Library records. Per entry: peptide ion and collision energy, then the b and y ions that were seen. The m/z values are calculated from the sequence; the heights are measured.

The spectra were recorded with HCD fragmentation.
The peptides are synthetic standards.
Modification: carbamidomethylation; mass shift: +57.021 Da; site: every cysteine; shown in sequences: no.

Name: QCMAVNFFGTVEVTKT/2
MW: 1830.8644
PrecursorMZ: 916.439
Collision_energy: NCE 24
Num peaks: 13
289.096 352 b2
349.208 326 y3
448.277 210 y4
491.174 237 b4
577.319 275 y5
590.242 168 b5
676.388 165 y6
834.457 448 y8
981.525 511 y9
1128.594 199 y10
1242.636 999 y11
1341.705 241 y12
1412.742 241 y13

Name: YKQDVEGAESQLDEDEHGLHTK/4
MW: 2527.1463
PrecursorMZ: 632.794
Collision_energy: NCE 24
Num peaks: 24
147.113 182 y1
292.166 61 b2
317.663 67 b5²⁺
382.185 136 b6²⁺
503.571 71 y13³⁺
510.735 155 b9²⁺
533.252 132 y9²⁺
535.251 128 b4
546.585 81 y14³⁺
589.271 106 y16³⁺
590.765 385 y10²⁺
634.320 120 b5
647.307 809 y11²⁺
692.384 74 y6
711.336 243 y12²⁺
746.337 94 y20³⁺
754.852 999 y13²⁺
763.362 184 b6
819.374 470 y14²⁺
820.384 246 b7
854.892 84 y15²⁺
883.403 367 y16²⁺
891.421 188 b8
1020.463 168 b9

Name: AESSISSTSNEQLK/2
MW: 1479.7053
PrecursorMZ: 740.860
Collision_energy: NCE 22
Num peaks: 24
147.113 81 y1
201.087 122 b2
260.197 53 y2
288.119 88 b3
375.151 91 b4
388.255 35 y3
488.235 185 b5
517.298 38 y4
553.788 35 y10²⁺
575.267 49 b6
597.304 18 y11²⁺
631.341 58 y5
640.820 146 y12²⁺
662.299 26 b7
718.373 163 y6
763.347 21 b8
819.421 173 y7
906.453 300 y8
993.485 999 y9
1093.464 21 b11
1106.569 125 y10
1193.601 56 y11
1280.633 90 y12
1334.607 30 b13